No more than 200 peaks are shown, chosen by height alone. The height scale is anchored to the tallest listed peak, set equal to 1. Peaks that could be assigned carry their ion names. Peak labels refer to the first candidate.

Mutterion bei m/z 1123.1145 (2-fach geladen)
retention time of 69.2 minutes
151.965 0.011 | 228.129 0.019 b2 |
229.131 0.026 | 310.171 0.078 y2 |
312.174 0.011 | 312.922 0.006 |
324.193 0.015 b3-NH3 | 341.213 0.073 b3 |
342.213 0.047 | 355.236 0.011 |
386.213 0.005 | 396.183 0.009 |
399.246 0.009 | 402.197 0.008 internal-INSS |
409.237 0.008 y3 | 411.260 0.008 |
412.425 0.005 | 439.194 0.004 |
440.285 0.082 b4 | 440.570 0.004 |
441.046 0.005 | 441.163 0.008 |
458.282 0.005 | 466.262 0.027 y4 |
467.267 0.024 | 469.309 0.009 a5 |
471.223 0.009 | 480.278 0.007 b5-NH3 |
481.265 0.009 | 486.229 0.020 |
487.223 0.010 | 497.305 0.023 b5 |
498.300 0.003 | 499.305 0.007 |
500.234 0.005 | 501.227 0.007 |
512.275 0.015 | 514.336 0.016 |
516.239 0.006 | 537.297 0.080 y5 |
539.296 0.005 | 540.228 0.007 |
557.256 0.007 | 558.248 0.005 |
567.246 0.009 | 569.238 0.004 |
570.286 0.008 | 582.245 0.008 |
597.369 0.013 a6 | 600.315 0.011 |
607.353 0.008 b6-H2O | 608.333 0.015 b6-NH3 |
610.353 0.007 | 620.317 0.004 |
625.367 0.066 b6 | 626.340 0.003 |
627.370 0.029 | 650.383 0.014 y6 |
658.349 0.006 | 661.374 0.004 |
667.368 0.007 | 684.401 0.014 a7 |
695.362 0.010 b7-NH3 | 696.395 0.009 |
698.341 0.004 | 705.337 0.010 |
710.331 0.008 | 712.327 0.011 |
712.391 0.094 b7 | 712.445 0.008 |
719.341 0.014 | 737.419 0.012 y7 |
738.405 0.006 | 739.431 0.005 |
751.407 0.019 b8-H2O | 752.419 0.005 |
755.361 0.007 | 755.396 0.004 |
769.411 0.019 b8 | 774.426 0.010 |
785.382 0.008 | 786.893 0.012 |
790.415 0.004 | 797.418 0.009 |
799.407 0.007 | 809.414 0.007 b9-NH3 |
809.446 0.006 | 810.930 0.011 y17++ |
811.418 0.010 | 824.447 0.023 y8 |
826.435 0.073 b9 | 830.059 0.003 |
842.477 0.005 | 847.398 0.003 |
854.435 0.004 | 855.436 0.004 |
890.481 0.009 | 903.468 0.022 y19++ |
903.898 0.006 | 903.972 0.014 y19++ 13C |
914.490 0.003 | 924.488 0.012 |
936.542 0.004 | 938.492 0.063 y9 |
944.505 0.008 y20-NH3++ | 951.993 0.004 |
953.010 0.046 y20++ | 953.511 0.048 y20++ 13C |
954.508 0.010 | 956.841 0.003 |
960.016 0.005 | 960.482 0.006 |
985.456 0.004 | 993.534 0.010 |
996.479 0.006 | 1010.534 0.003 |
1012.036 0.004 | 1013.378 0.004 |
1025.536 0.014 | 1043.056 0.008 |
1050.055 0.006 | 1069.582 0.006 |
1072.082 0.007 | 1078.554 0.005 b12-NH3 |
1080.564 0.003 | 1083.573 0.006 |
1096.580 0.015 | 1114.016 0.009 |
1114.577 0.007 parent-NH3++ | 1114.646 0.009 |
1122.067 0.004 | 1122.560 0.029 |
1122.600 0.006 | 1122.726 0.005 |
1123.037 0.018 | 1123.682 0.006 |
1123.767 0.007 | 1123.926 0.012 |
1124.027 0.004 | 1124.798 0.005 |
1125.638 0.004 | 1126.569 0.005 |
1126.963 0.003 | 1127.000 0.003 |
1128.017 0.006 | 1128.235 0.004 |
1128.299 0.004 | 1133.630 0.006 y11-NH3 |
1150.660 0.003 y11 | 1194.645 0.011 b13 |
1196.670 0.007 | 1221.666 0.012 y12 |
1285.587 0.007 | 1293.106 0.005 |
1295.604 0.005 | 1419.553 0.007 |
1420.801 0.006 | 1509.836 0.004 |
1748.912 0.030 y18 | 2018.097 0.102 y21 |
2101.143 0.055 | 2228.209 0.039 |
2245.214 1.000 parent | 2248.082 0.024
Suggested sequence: NIIVGQSGGPTAVINSSLAGVYK [high, 99%]
Precursor mass error: +1.4 ppm | Cleavages seen: 19 of 22

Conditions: Enzyme: trypsin.